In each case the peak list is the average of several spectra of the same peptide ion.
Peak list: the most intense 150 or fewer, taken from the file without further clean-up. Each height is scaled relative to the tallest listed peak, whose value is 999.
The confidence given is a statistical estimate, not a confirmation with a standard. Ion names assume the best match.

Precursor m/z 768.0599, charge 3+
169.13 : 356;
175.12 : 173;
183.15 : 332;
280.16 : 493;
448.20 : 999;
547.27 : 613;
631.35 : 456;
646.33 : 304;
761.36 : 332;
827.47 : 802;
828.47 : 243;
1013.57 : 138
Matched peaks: 175.12: y1 +R, 631.35: y7, 827.47: y9 +PV, 1013.57: y11 +SV, 448.20: b3 +[iTRAQ4plex]-GMD, 547.27: b4 +V, 646.33: b5 +V, 761.36: b6 +D, 828.47: y9 isotope
First choice: [iTRAQ4plex]-GMDVVDM[Oxidation]GNPLSVPVGGATLGR
How sure: highly likely
Chemical formula: C94[13C]3H164N27[15N]O32S2
Calculated mass: 2301.1579 Da
Matched intensity: 77%
Backbone bonds with an ion: 8 of 21
Protein: ATP synthase subunit beta, chloroplastic (atpB, P19366)
Location: 88-109
Species: Arabidopsis thaliana
Stretches of unproven order: G1-D3, M7-L11, S12-V13, P14-V15, G16-G21

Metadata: Material from Arabidopsis thaliana was analysed. Precursors were fragmented using HCD.